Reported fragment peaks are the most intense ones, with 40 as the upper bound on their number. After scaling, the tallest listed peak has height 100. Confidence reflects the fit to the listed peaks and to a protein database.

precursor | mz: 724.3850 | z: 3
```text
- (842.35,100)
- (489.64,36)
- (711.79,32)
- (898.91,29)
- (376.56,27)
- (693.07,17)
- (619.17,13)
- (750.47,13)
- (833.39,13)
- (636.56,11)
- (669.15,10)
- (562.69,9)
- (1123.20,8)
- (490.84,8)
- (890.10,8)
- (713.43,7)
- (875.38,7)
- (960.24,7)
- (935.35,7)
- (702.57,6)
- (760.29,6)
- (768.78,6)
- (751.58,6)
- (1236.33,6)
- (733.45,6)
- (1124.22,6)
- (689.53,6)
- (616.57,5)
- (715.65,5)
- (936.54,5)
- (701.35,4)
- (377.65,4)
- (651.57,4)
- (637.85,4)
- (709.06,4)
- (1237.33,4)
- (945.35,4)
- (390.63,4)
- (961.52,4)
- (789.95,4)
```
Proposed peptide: [TMT6plex]-TPSQDSDYINANFIK[TMT6plex] 0.99
Molecular formula: C91[13C]8H153N21[15N]2O31
Precursor error: +0.9 ppm
Explained intensity: 63%
Bond coverage: 7 of 14
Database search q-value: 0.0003
Protein's organism: Homo sapiens
Precursor neutral mass: 2170.133 Da
Assigned peaks: 489.64 is y2, 636.56 is y3, 750.47 is y4, 935.35 is y6, 960.24 is b7, 1123.20 is b8, 562.69 is b8^2+, 1236.33 is b9, 711.79 is b11^2+, 842.35 is b13^2+, 898.91 is b14^2+, 619.17 is b9^2+ or y3-17, 751.58 is y4 13C, 936.54 is y6 13C, 1124.22 is b8 13C, 1237.33 is b9 13C

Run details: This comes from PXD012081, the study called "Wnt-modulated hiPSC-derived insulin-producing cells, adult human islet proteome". The sample material stems from Homo sapiens. Experimental condition: run type: fraction series; material: hiPSC-derived pancreatic endocrine cells and adult pancreatic islets (mixed in TMT pool); extract: basic pH reversed-phase peptide fraction. Digestion: trypsin. Fragmentation by CID; spectra measured on Orbitrap Fusion. Low-resolution MS/MS; allow 0.5 m/z on fragment masses.